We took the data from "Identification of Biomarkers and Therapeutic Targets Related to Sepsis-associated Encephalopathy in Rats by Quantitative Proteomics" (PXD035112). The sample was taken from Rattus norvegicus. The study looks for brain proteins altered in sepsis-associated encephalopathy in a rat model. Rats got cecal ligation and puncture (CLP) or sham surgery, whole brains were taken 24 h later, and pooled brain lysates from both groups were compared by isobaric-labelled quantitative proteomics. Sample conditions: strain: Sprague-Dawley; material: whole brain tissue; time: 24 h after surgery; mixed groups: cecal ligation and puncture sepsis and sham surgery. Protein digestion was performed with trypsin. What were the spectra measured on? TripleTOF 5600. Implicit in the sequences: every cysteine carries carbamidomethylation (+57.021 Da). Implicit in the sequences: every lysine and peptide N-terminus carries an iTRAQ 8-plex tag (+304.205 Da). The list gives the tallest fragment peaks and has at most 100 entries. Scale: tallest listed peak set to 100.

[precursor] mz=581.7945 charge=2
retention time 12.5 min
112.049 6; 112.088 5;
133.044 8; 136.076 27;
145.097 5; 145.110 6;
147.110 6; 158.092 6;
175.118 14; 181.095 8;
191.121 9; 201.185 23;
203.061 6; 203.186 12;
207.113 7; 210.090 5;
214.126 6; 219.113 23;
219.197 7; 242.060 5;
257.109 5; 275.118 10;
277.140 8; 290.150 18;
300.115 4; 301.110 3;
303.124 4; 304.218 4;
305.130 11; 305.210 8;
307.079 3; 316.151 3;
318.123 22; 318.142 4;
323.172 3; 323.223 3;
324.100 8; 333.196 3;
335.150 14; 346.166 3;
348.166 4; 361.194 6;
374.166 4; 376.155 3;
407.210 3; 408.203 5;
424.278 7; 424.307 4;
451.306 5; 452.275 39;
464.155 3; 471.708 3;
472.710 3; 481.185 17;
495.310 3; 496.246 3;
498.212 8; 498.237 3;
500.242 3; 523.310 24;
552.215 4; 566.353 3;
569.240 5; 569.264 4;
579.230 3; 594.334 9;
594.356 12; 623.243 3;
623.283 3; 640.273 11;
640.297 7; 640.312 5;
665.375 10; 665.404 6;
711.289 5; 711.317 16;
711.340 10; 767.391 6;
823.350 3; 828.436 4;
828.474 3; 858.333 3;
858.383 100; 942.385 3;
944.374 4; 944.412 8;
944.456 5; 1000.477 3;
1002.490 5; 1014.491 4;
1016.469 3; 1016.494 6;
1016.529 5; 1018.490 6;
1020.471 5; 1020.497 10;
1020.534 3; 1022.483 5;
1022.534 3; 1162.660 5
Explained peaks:
175.118 → y1 +R
335.150 → y2 +C
498.212 → y3 +Y
569.240 → y4 +A
640.297 → y5 +A
711.317 → y6 +A
452.275 → b1 +F
523.310 → b2 +A
594.356 → b3 +A
665.404 → b4 +A
158.092 → y1-NH3
318.123 → y2-NH3
481.185 → y3-NH3
552.215 → y4-NH3
566.353 → a3
112.088 → immonium R-NH3
133.044 → immonium C(cam)
136.076 → immonium Y
305.210 → tag ion
Likeliest peptide: FAAAYCR (99%)
Mods: only the fixed ones | Theoretical neutral mass: 1161.5908 Da | Intensity explained: 31% | Observed mass: 1161.574 Da | Order not shown by the fragments: none